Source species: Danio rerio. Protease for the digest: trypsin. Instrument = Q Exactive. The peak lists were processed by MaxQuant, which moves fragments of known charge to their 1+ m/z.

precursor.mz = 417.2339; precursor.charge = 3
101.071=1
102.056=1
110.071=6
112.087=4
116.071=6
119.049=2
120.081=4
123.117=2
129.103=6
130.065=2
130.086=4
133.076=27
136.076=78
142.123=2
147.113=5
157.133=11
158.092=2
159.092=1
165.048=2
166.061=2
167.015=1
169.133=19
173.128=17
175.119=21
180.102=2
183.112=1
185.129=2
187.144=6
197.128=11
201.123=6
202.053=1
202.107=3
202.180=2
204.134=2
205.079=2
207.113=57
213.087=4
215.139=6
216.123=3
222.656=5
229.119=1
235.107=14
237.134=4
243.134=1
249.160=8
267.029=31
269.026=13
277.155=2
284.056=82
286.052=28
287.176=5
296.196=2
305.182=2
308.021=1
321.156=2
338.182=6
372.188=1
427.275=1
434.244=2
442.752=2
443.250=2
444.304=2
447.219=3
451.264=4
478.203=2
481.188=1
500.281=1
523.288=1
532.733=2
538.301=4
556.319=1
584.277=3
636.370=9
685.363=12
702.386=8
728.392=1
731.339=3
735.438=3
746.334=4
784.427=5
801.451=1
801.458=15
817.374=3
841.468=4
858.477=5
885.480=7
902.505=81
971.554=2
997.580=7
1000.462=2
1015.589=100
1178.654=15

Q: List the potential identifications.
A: {"AYITVEELRR": "very strong, 99%"}

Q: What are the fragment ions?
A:
imm E	102.056
imm R-NH3	112.087
imm Y	136.076
y1-NH3	158.092
internal TV-CO	173.128
y1	175.119
internal TV-H2O	183.112
internal IT-CO	187.144
internal IT-H2O	197.128
internal TV	201.123
a2	207.113
internal IT	215.139
y3 2+	222.656
internal VE	229.119
b2	235.107
internal EL	243.134
internal YI-CO	249.160
internal YI	277.155
y4 2+	287.176
y3-NH3	427.275
y7-H2O 2+	442.752
internal ITVE	443.250
y3	444.304
y4-NH3	556.319
y5-NH3	685.363
y5	702.386
y6-NH3	784.427
y6	801.458
y7-NH3	885.480
y7	902.505
y8-H2O	997.580
y8	1015.589
y9	1178.654